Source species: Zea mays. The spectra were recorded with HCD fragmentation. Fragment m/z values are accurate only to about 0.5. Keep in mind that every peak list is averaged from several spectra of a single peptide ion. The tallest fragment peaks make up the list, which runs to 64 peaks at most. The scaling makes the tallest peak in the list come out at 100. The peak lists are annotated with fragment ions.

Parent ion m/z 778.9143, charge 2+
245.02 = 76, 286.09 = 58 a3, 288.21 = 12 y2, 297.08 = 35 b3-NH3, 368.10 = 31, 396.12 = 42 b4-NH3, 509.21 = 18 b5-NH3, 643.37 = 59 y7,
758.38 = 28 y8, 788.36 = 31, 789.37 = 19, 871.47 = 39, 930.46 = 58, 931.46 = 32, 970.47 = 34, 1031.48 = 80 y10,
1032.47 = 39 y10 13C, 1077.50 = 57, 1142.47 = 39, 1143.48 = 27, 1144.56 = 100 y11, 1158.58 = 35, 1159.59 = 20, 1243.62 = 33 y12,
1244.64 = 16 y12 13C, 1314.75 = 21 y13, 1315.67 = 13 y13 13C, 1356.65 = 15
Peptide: QNAVLLC(+57.02)DGVGAALR
Confidence: 98%
Modifications: carbamidomethylation on C7
Formula: C65H113N21O21S
Explained intensity: 52%
Bond coverage: 7 of 14